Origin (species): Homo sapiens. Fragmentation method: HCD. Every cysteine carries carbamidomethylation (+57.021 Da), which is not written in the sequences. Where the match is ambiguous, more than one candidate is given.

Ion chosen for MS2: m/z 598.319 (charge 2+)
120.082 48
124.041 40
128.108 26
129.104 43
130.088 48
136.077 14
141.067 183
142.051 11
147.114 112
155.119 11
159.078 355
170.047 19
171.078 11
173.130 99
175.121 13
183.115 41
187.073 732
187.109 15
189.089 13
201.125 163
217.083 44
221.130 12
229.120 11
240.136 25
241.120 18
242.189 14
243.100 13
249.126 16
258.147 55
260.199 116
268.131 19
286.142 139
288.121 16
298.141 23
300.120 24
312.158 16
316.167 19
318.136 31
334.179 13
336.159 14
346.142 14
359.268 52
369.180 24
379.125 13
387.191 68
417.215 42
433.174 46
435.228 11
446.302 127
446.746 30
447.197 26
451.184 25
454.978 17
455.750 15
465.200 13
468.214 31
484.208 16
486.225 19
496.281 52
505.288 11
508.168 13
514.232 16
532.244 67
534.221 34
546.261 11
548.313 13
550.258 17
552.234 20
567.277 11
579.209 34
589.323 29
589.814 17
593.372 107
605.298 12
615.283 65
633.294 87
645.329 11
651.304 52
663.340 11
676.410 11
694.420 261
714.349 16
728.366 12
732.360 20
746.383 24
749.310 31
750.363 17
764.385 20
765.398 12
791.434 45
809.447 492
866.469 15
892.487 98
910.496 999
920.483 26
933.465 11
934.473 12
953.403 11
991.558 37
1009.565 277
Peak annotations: imm. F = 120.082 | y1-H2O = 129.104 | y1-NH3 = 130.088 | y1 = 147.114 | a2 = 159.078 | int. VT-CO = 173.130 | int. VT-H2O = 183.115 | b2 = 187.073 | int. SV = 187.109 | int. TD-CO = 189.089 | int. VT = 201.125 | int. TD = 217.083 | int. TF-CO = 221.130 | int. EV = 229.120 | y2-H2O = 242.189 | int. TF = 249.126 | a3 = 258.147 | y2 = 260.199 | b3-H2O = 268.131 | b3 = 286.142 | int. FSV-H2O = 316.167 | int. FSV = 334.179 | int. TFS = 336.159 | y3 = 359.268 | b4-H2O = 369.180 | b4 = 387.191 | int. TFSV = 435.228 | y4 = 446.302 | y8-H2O²⁺ = 446.746 | int. DTFS = 451.184 | y8²⁺ = 455.750 | int. TDTF = 465.200 | b5-H2O = 484.208 | y9-H2O²⁺ = 496.281 | y9²⁺ = 505.288 | y5 = 593.372 | y6-H2O = 676.410 | y6 = 694.420 | y7-H2O = 791.434 | y7 = 809.447 | y8-H2O = 892.487 | y8 = 910.496 | y9-H2O = 991.558 | y9 = 1009.565
Candidates:
1) GEVTDTFSVIK	0.99
Elemental formula: C53H86N12O19 | Backbone bonds with an ion: 9 of 10 | Protein's organism: Homo sapiens | Observed mass: 1194.623 Da | Residues the ladder does not order: G1-E2